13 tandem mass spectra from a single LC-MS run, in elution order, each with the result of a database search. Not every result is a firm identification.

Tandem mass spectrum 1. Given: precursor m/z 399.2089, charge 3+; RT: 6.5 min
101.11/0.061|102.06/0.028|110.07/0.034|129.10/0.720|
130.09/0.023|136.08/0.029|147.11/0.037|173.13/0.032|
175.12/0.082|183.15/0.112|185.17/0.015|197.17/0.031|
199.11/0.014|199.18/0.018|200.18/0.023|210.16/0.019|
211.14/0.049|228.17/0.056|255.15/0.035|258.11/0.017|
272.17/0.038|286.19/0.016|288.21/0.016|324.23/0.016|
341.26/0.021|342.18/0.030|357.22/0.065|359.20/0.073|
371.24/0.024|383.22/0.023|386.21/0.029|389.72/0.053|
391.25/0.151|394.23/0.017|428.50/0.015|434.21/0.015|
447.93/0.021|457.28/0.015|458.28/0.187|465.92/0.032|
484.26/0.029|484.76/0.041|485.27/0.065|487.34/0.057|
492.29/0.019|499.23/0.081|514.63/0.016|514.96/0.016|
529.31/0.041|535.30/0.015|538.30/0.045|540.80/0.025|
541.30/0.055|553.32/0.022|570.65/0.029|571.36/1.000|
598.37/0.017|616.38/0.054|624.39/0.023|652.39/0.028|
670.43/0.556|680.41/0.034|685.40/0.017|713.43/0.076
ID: not identified

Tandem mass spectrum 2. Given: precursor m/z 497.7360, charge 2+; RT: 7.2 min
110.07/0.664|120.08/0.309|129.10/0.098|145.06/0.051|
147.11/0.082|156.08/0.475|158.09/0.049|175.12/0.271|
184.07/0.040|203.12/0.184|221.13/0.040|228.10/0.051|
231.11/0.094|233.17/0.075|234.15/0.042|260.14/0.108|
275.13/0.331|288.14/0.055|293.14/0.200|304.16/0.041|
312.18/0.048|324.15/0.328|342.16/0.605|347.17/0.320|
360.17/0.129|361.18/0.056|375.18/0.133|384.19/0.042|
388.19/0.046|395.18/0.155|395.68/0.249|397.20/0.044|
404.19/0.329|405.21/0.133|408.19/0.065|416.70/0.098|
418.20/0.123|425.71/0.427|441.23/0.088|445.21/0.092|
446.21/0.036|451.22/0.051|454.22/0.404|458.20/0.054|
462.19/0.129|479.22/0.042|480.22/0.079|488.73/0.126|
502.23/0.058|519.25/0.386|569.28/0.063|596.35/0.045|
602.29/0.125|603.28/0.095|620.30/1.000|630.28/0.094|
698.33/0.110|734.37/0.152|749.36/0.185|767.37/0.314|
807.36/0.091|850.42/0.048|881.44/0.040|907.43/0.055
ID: SGT(-18.01)FTNTER 90%
Bond coverage: 8 of 8 | Protein: Formate dehydrogenase (DEACI_0613, A0A8S0WMR2) | Position in protein: 307-315 | Order taken from the database: none
Marked peaks: 175.12 y1, 304.16 y2, 405.21 y3, 519.25 y4, 620.30 y5, 767.37 y6, 384.19 y6++, 850.42 y7, 425.71 y7++, 907.43 y8, 454.22 y8++, 145.06 b2, 228.10 b3, 158.09 y1-NH3, 502.23 y4-NH3, 602.29 y5-H2O, 603.28 y5-NH3, 749.36 y6-H2O, 375.18 y6-H2O++, 416.70 y7-H2O++, 445.21 y8-H2O++, 458.20 b5-H2O, 488.73 prec-H2O++, 203.12 internal T(-18.01)F-CO, 231.11 internal T(-18.01)F, 288.14 internal GT(-18.01)F, 446.21 internal T(-18.01)FTN, 120.08 imm. F

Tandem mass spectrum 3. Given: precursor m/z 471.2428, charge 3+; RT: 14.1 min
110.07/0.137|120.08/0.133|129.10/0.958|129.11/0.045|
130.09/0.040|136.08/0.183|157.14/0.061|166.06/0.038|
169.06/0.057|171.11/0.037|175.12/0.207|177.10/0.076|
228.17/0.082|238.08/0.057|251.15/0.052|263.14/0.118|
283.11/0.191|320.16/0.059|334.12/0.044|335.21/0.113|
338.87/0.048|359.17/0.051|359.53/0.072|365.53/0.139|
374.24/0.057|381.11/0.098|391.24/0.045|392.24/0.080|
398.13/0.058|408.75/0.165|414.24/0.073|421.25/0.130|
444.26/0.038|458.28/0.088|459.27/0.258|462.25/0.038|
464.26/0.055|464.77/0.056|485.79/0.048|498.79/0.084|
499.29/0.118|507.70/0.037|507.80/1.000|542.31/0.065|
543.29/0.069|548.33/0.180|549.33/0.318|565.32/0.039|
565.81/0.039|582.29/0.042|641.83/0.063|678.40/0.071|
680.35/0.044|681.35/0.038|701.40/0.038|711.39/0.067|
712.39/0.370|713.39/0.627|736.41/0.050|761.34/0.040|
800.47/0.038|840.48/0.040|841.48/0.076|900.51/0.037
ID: (-18.01)-EGNDPTFGARPLR 65%
Marked peaks: 175.12 y1, 335.21 y6++, 408.75 y7++, 459.27 y8++, 507.80 y9++, 565.32 y10++, 169.06 b2, 283.11 b3, 398.13 b4, 900.51 y8-NH3, 498.79 y9-H2O++, 499.29 y9-NH3++, 641.83 y12-H2O++, 381.11 b4-NH3, 120.08 imm. F, 129.11 imm. R

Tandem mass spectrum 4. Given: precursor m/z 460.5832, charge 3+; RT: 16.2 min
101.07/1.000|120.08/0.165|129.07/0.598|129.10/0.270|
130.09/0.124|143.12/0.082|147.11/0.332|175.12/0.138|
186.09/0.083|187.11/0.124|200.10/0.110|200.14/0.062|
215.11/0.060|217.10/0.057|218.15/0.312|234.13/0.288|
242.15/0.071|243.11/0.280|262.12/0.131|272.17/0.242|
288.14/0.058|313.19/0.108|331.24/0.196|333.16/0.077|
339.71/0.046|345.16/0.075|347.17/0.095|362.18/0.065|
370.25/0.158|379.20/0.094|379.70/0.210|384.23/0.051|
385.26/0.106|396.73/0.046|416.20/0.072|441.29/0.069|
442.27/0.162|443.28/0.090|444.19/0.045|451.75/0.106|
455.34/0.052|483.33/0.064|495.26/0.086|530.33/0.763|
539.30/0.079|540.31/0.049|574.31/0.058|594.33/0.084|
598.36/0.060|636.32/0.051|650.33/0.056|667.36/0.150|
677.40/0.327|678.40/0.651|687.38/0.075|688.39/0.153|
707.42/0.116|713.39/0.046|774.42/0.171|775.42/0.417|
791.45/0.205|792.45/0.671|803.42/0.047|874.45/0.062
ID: KAGLLDDQGN(-17.03)LPR 30%; KAGLLDDQ(-17.03)GNLPR 10%
Marked peaks for the first candidate: 175.12 y1, 272.17 y2, 385.26 y3, 539.30 y5, 667.36 y6, 200.14 b2, 370.25 b4, 483.33 b5, 598.36 b6, 713.39 b7, 650.33 y6-NH3, 120.08 b3-H2O++, 455.34 a5, 101.07 imm. Q

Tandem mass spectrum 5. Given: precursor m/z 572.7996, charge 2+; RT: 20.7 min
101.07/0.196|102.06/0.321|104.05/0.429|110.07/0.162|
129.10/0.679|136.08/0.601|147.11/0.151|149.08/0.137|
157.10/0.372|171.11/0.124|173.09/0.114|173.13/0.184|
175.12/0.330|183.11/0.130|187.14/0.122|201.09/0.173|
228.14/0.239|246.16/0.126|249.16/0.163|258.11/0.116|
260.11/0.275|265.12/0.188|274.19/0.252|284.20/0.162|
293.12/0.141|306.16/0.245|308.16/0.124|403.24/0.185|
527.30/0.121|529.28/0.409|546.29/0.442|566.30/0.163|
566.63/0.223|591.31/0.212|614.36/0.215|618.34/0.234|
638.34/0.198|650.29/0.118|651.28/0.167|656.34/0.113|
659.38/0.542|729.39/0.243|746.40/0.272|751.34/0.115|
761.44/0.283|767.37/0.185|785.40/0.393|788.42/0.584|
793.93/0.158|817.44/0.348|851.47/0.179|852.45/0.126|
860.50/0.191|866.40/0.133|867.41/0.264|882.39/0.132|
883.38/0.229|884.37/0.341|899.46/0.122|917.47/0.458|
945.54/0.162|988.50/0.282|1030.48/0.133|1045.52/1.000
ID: VGAEELE(+14.02)EVR 80%; VGAEELEE(+14.02)VR 5%
Protein: Methionine biosynthesis MetW (DEACI_0197, A0A8S0WVG6) | Position in protein: 184-193
Marked peaks for the first candidate: 175.12 y1, 274.19 y2, 403.24 y3, 546.29 y4, 659.38 y5, 788.42 y6, 917.47 y7, 988.50 y8, 1045.52 y9, 157.10 b2, 228.14 b3, 899.46 y7-H2O, 129.10 a2, 258.11 internal GAE, 102.06 imm. E

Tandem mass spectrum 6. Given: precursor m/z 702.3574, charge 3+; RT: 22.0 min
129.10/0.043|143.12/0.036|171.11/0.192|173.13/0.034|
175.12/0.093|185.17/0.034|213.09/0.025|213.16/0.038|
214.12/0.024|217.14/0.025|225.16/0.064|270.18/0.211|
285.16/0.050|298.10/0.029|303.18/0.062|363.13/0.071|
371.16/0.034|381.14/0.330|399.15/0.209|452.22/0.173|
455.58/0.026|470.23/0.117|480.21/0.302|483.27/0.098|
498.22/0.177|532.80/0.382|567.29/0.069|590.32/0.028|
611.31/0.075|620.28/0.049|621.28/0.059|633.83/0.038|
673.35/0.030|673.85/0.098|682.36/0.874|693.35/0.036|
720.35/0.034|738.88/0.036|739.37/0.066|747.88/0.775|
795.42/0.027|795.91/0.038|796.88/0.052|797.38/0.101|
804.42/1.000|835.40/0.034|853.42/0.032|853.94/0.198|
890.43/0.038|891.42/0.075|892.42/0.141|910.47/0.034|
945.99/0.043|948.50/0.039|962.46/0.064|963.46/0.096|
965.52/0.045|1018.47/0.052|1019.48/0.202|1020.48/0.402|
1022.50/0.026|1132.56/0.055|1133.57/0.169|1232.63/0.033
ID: (-18.01)-EGETVIMPSDVPHSLEARR 70%
Marked peaks: 175.12 y1, 483.27 y8++, 532.80 y9++, 590.32 y10++, 633.83 y11++, 682.36 y12++, 747.88 y13++, 804.42 y14++, 298.10 b3, 399.15 b4, 498.22 b5, 611.31 b6, 673.35 y12-H2O++, 673.85 y12-NH3++, 738.88 y13-H2O++, 739.37 y13-NH3++, 795.42 y14-H2O++, 795.91 y14-NH3++, 381.14 b4-H2O, 480.21 b5-H2O, 371.16 a4, 470.23 a5, 185.17 internal VI-CO, 213.16 internal VI

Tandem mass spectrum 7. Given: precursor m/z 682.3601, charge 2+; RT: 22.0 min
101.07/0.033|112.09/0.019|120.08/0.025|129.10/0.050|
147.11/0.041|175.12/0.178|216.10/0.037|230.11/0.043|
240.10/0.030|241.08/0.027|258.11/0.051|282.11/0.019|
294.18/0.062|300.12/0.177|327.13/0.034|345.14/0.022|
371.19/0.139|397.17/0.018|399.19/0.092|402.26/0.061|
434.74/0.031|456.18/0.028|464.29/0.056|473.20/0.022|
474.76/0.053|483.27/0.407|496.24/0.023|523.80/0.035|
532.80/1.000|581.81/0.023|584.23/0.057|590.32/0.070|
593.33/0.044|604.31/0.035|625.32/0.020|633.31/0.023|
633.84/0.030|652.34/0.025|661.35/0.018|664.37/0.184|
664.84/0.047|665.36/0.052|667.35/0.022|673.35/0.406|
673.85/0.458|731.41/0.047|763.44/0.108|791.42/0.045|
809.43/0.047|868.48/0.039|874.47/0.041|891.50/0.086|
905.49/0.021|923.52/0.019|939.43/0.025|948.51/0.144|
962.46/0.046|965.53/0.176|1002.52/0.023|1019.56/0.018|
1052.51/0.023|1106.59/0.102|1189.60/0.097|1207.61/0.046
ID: PSDVPHSLEARR 99%
Bond coverage: 8 of 11 | Protein: Cupin domain protein (DEACI_0772, A0A8S0W3G4) | Position in protein: 89-100 | Cleavage: one end was not made by the enzyme | Order taken from the database: S7-E9, A10-R11
Marked peaks: 175.12 y1, 402.26 y3, 731.41 y6, 868.48 y7, 434.74 y7++, 965.53 y8, 483.27 y8++, 532.80 y9++, 590.32 y10++, 633.84 y11++, 300.12 b3, 399.19 b4, 496.24 b5, 633.31 b6, 962.46 b9, 1189.60 b11, 948.51 y8-NH3, 474.76 y8-NH3++, 523.80 y9-H2O++, 581.81 y10-NH3++, 625.32 y11-NH3++, 282.11 b3-H2O, 371.19 a4, 673.35 prec-H2O++, 673.85 prec-NH3++, 112.09 imm. R-NH3

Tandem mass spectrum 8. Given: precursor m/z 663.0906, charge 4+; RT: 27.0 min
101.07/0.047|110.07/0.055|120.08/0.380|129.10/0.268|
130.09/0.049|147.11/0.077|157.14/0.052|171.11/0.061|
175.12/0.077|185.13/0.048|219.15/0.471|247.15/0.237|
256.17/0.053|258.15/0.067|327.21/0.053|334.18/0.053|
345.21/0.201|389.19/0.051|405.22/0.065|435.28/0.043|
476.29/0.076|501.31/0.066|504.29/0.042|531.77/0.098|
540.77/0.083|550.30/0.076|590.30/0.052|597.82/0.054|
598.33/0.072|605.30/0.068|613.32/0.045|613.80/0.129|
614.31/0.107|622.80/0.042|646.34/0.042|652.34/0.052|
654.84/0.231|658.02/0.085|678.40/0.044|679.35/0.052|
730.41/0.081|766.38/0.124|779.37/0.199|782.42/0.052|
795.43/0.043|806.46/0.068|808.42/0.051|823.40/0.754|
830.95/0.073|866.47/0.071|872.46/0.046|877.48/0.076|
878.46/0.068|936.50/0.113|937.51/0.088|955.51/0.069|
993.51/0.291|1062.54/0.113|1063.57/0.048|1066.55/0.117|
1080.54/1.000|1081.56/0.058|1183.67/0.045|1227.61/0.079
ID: LGSDGKLHDSFSPTDLTFTQGVPTK with an M+1 precursor 90%
Bond coverage: 10 of 24 | Protein: Cupredoxin (DEACI_1112, A0A8S0W7A7) | Position in protein: 62-86 | Order taken from the database: L1-G2, D4-H8, D9-S12, P13-D15, L16-T17, T19-Q20, G21-V22, P23-T24
Marked peaks: 147.11 y1, 345.21 y3, 501.31 y5, 730.41 y7, 877.48 y8, 171.11 b2, 258.15 b3, 808.42 b8, 622.80 b12++, 779.37 b15++, 129.10 y1-H2O, 130.09 y1-NH3, 327.21 y3-H2O, 613.80 b12-H2O++, 101.07 imm. Q, 110.07 imm. H, 120.08 imm. F

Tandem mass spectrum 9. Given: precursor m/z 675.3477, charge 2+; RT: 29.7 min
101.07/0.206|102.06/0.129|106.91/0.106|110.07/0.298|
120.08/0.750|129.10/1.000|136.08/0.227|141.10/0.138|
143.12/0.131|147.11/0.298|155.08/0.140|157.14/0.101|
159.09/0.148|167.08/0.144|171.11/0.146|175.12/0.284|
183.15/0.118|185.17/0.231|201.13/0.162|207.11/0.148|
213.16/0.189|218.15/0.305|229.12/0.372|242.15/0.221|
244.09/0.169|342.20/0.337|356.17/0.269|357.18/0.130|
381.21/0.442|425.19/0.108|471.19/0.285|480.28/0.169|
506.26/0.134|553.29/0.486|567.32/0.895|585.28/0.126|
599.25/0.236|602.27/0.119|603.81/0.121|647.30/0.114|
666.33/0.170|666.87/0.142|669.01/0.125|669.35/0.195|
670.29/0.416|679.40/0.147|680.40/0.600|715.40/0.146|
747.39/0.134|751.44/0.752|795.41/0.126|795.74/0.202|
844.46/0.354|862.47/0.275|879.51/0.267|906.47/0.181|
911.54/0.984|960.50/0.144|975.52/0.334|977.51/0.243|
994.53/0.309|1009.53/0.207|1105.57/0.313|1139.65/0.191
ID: (-18.01)-EMLDQALSVYAK 75%
Marked peaks: 147.11 y1, 218.15 y2, 381.21 y3, 480.28 y4, 567.32 y5, 680.40 y6, 751.44 y7, 879.51 y8, 994.53 y9, 356.17 b3, 471.19 b4, 599.25 b5, 670.29 b6, 129.10 y1-H2O, 201.13 y2-NH3, 862.47 y8-NH3, 977.51 y9-NH3, 666.33 prec-H2O++, 357.18 internal LDQ, 101.07 imm. Q, 102.06 imm. E, 136.08 imm. Y

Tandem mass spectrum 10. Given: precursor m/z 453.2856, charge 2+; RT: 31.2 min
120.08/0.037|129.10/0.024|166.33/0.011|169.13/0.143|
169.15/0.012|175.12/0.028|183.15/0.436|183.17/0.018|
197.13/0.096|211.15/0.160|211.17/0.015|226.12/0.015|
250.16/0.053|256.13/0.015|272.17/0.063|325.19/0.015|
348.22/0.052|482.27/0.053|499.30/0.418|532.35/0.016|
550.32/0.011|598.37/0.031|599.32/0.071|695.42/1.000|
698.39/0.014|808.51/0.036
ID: PLPVPQVR 99%
Bond coverage: 5 of 7 | Protein: UDP-N-acetylmuramoyl-L-alanyl-D-glutamate--2,6-diaminopimelate ligase (murE, A0A8S0VYC2) | Position in protein: 81-88 | Cleavage: one end was not made by the enzyme | Order taken from the database: P5-V7
Marked peaks: 175.12 y1, 499.30 y4, 250.16 y4++, 598.37 y5, 695.42 y6, 348.22 y6++, 808.51 y7, 211.15 b2, 482.27 y4-NH3, 183.15 a2, 169.13 internal PV-CO, 197.13 internal PV, 226.12 internal PQ, 325.19 internal VPQ

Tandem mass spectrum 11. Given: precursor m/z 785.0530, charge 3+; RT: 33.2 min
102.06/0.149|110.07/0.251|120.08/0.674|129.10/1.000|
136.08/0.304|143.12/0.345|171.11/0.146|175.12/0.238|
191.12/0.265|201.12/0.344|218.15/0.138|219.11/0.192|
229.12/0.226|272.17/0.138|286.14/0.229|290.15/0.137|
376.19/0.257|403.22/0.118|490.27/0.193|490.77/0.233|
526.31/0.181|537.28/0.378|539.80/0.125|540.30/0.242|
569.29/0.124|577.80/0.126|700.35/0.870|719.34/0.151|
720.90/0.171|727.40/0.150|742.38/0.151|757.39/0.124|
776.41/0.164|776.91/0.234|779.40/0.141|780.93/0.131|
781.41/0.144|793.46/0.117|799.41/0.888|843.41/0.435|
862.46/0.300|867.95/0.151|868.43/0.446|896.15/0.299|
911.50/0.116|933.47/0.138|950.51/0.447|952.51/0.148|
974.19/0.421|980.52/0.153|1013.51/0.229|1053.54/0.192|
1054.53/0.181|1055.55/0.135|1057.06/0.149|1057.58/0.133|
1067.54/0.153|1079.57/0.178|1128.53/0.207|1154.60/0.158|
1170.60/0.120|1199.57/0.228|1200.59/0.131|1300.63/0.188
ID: GIKFQN(-17.03)GDPLTADDVVYTFNR 25%; GIKFQ(-17.03)NGDPLTADDVVYTFNR 15%
Marked peaks for the first candidate: 175.12 y1, 537.28 y4, 700.35 y5, 799.41 y6, 1013.51 y8, 1128.53 y9, 1199.57 y10, 1300.63 y11, 171.11 b2, 843.41 b8, 1053.54 b10, 1154.60 b11, 577.80 b11++, 781.41 y6-H2O, 569.29 b11-NH3++, 719.34 b14-H2O++, 143.12 a2, 120.08 imm. F, 136.08 imm. Y

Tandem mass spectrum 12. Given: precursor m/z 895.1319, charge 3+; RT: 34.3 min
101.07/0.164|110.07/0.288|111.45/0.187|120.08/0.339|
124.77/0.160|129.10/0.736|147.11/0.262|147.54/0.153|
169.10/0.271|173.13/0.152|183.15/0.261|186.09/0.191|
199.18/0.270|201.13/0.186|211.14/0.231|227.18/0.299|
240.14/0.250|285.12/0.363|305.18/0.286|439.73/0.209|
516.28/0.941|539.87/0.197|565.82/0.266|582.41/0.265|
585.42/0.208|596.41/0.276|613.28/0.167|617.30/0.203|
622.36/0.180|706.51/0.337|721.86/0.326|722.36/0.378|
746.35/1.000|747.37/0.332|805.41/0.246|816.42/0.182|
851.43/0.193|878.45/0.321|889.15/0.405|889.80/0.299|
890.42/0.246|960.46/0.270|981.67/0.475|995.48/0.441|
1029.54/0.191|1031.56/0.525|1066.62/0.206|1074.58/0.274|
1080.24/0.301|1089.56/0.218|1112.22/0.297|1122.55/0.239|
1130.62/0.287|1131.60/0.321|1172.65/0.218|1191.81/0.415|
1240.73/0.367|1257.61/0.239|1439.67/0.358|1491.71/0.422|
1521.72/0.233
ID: LIVKDFPAM(+15.99)VIIDSEGNNLYETGK with an M+1 precursor 85%
Bond coverage: 7 of 23 | Protein: Fumarate hydratase (DEACI_0124, A0A8S0W1L4) | Position in protein: 156-179 | Order taken from the database: V3-M9, I12-E15, G16-E21, T22-G23
Marked peaks: 147.11 y1, 305.18 y3, 995.48 y9, 1439.67 y13, 227.18 b2, 1031.56 b9, 516.28 b9++, 1130.62 b10, 565.82 b10++, 622.36 b11++, 129.10 y1-H2O, 199.18 a2, 120.08 imm. F

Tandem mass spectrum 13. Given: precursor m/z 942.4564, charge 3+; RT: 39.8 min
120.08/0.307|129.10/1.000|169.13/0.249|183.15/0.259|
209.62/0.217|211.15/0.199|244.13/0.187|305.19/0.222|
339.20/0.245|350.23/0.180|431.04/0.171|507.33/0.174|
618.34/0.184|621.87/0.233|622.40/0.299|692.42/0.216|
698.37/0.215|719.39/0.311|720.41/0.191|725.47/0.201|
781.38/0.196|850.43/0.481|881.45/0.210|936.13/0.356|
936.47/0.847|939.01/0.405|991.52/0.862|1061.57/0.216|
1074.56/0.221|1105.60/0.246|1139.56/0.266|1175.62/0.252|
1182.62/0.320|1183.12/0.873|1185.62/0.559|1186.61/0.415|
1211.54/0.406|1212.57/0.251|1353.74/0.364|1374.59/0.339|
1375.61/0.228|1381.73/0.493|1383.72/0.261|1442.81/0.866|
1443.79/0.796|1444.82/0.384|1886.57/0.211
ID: MSLNLRYPVTFKYDDMMTPFQAR with an M+1 precursor 65%; MSLN(+0.98)LRYPVTFKYDDMMTPFQAR 20%
Protein: Beta-Ala-Xaa dipeptidase (DEACI_2857, A0A8S0WPU6) | Position in protein: 337-359
Marked peaks for the first candidate: 618.34 y5, 719.39 y6, 850.43 y7, 1211.54 y10, 1374.59 y11, 1175.62 b10, 698.37 b6-NH3, 936.13 prec-H2O+++, 936.47 prec-NH3+++, 120.08 imm. F

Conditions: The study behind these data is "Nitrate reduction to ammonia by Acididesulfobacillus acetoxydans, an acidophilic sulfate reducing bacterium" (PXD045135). The biological material was derived from Acididesulfobacillus acetoxydans. Cleaved with trypsin. MS2 spectra: HCD, acquired on Orbitrap Exploris 480.